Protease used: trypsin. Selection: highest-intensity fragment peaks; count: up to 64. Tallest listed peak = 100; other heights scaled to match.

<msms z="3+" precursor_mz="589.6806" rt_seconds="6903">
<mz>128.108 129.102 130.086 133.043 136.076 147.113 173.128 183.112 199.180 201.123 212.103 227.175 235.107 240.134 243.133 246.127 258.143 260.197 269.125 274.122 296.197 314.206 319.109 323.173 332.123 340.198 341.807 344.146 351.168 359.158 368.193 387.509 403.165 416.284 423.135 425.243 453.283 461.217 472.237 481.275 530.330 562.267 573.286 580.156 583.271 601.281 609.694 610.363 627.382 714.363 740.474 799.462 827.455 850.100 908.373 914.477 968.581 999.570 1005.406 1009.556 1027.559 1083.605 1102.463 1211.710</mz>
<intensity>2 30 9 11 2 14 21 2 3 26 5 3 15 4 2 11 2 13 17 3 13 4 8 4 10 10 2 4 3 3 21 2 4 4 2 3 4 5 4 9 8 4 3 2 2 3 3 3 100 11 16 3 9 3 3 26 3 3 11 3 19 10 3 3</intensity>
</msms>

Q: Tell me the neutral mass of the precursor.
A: 1766.020 Da [(m/z − 1.00728) × 3].

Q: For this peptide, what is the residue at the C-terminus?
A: K, that is, lysine.

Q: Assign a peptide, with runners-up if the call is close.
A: LSILEKDDILPNGVIK
Match probability: 99%

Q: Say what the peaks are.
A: 147.113: y_1 | 260.197: y_2 | 416.284: y_4 | 530.330: y_5 | 627.382: y_6 | 740.474: y_7 | 968.581: y_9 | 1083.605: y_10 | 1211.710: y_11 | 201.123: b_2 | 314.206: b_3 | 799.462: b_7 | 914.477: b_8 | 1027.559: b_9 | 129.102: y_1-H2O | 130.086: y_1-NH3 | 610.363: y_6-NH3 | 183.112: b_2-H2O | 296.197: b_3-H2O | 1009.556: b_9-H2O | 173.128: a_2 | 999.570: a_9 | 199.180: internal-IL-CO | 212.103: internal-PN | 227.175: internal-IL | 240.134: internal-EK-H2O | 243.133: internal-LE | 258.143: internal-EK | 269.125: internal-PNG | 344.146: internal-DDI | 359.158: internal-KDD | 368.193: internal-PNGV | 472.237: internal-KDDI | 481.275: internal-PNGVI

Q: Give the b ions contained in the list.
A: b2, b3, b7, b8 and b9.

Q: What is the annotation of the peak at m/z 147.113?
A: m/z 147.113 = y_1; the last residue (K), charge 1+.

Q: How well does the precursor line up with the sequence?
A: The error is +0.6 ppm, given a calculated m/z of 589.6803.

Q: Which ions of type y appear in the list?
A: y1, y2, y4, y5, y6, y7, y9, y10 and y11.